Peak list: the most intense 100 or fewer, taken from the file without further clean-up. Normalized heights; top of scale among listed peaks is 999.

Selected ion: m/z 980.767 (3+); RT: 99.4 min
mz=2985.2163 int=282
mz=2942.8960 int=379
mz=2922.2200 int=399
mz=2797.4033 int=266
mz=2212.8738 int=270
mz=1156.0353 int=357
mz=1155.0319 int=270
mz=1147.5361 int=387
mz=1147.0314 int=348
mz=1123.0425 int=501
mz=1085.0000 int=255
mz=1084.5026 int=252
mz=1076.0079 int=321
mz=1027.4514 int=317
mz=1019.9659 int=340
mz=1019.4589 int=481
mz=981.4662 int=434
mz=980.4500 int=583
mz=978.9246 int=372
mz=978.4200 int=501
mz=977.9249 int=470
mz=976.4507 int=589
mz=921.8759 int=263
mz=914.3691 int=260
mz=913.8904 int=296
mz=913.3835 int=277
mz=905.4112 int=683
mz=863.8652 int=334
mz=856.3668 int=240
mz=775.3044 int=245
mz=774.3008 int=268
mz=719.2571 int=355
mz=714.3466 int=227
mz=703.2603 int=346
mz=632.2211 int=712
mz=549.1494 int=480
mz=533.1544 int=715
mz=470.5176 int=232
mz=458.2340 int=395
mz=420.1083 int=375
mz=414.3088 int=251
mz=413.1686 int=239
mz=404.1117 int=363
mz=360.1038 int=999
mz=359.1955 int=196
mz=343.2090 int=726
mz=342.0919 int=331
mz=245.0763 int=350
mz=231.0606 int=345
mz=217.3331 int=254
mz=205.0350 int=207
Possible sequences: {"(ac)-MDDEVAALVIDNGSGM(ox)C(cam)KAGFAGDDAPR": "90%"}
Molecular formula: C120H190N34O46S3
Theoretical neutral mass: 2939.2736 Da
Explained intensity: 47%
Bond coverage: 12 of 27
Source protein: Beta actin (A4D0I0)
Protein positions: 1-28
Measured neutral mass: 2939.279 Da
Order not fixed by the main ion series: M1-D3, I10-D11, N12-K18, G20-D24, A26-R28
Marked peaks: 343.2090 -> y3 +APR, 458.2340 -> y4 +D, 905.4112 -> y9, 976.4507 -> y10 +A, 863.8652 -> y17++, 977.9249 -> y19++ +ID, 1027.4514 -> y20++ +V, 1155.0319 -> y23++ +AAL, 404.1117 -> b3 +(ac)-MDD, 533.1544 -> b4 +E, 632.2211 -> b5 +V, 703.2603 -> b6 +A, 774.3008 -> b7 +A, 1123.0425 -> y23-CH4SO++, 342.0919 -> int. DDE-H2O, 360.1038 -> int. DDE, 775.3044 -> b7 13C, 978.4200 -> y19++ 13C, 978.9246 -> y19++ 13C2

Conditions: The study covers Homo sapiens and Doryteuthis pealeii. Digestion: trypsin. Fragmentation: HCD; instrument: Orbitrap Exploris 480.